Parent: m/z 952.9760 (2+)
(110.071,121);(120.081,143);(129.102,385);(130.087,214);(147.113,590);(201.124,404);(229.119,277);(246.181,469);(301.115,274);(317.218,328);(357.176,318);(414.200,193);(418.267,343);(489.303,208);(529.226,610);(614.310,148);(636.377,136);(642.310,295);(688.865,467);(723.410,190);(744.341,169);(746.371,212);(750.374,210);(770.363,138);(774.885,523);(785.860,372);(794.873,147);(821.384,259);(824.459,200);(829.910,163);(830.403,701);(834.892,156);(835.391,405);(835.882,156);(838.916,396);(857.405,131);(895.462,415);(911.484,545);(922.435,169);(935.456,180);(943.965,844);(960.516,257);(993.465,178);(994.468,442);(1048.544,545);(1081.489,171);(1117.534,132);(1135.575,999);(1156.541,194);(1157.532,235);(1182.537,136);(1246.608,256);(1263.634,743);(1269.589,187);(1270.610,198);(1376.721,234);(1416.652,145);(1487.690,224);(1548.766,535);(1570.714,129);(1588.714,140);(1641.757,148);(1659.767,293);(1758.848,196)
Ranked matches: {"DLQGDIQSHSTSFATAVK": "very strong, 99%"}
Formula: C81H129N23O30 | Theoretical neutral mass: 1903.9276 Da | Explained intensity: 86% | Cleavages seen: 17 of 17 | Precursor neutral mass: 1903.937 Da
Peak annotations:
(110.071,121) Imm-H;(120.081,143) Imm-F;(129.102,385) y1-H2O;(130.087,214) y1-NH3;(147.113,590) y1;(201.124,404) a2;(229.119,277) b2;(246.181,469) y2;(301.115,274) internal QGD;(317.218,328) y3;(357.176,318) b3;(414.200,193) b4;(418.267,343) y4;(489.303,208) y5;(529.226,610) b5;(614.310,148) ?;(636.377,136) y6;(642.310,295) b6;(688.865,467) y13++;(723.410,190) y7;(744.341,169) b14++;(746.371,212) y14++;(750.374,210) ?;(770.363,138) b7;(774.885,523) y15++;(785.860,372) b15-H2O++;(794.873,147) b15++;(821.384,259) b16-H2O++;(824.459,200) y8;(829.910,163) y16-H2O++;(830.403,701) y16-NH3++;(834.892,156) ?;(835.391,405) ?;(835.882,156) ?;(838.916,396) y16++;(857.405,131) b8;(895.462,415) y17++;(911.484,545) y9;(922.435,169) ?;(935.456,180) ?;(943.965,844) p-H2O++;(960.516,257) ?;(993.465,178) ?;(994.468,442) b9;(1048.544,545) y10;(1081.489,171) b10;(1117.534,132) ?;(1135.575,999) y11;(1156.541,194) ?;(1157.532,235) ?;(1182.537,136) b11;(1246.608,256) y12-NH3;(1263.634,743) y12;(1269.589,187) b12;(1270.610,198) ?;(1376.721,234) y13;(1416.652,145) b13;(1487.690,224) b14;(1548.766,535) y15;(1570.714,129) b15-H2O;(1588.714,140) b15;(1641.757,148) b16-H2O;(1659.767,293) b16;(1758.848,196) b17

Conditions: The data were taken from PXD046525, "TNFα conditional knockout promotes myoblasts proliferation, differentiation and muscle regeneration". Species: Mus musculus. Conditions of this sample: material: primary myoblasts; genotype: floxed control (Tnf flox); time: 2 days differentiation; extract: nuclear protein fraction. Digestion was done with trypsin. The instrument was Orbitrap Exploris 480, and the fragmentation method was HCD.